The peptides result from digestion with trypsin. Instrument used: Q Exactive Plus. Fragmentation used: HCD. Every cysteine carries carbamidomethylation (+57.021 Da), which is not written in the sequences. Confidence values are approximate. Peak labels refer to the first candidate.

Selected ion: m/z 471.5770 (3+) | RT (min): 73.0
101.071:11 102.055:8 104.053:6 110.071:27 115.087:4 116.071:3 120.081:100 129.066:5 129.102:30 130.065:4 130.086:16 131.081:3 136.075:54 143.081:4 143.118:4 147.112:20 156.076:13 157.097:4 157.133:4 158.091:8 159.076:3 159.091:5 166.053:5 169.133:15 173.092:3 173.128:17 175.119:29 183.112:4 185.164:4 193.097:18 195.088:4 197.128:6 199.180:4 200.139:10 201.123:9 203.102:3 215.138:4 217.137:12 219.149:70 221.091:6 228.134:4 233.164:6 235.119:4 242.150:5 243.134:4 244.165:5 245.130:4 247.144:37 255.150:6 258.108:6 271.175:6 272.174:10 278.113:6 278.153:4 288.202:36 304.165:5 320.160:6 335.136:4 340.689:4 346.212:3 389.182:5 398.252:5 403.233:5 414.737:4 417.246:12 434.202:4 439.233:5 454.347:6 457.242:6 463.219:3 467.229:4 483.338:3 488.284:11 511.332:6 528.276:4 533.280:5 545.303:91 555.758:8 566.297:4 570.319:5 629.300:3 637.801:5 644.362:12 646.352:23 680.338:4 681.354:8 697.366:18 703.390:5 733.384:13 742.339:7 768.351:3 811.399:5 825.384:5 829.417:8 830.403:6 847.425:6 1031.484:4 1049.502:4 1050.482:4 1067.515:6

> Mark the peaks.
175.119 -> y1, 288.202 -> y2, 417.246 -> y3, 488.284 -> y4, 545.303 -> y5, 646.352 -> y6, 733.384 -> y7, 847.425 -> y8, 1067.515 -> y10, 247.144 -> b2, 346.212 -> b3, 403.233 -> b4, 566.297 -> b5, 680.338 -> b6, 158.091 -> y1-17, 271.175 -> y2-17, 528.276 -> y5-17, 829.417 -> y8-18, 830.403 -> y8-17, 1049.502 -> y10-18, 1050.482 -> y10-17, 219.149 -> a2, 101.071 -> internal-GA-28, 129.066 -> internal-GA, 129.102 -> internal-VG-28, 131.081 -> internal-TG-28, 157.097 -> internal-VG, 159.076 -> internal-TG, 193.097 -> internal-GY-28, 215.138 -> internal-EL-28, 221.091 -> internal-GY, 243.134 -> internal-EL, 258.108 -> internal-GAE, 278.113 -> internal-YN, 304.165 -> internal-FVG, 320.160 -> internal-VGY, 335.136 -> internal-GYN, 434.202 -> internal-VGYN, 467.229 -> internal-FVGY, 102.055 -> imm(E), 120.081 -> imm(F), 136.075 -> imm(Y)

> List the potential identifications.
- VFVGYNSTGAELR - 99%

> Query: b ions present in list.
b2, b3, b4, b5 and b6.

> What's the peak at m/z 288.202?
m/z 288.202 is due to y2, that is, the last 2 residues (LR), charge 1+.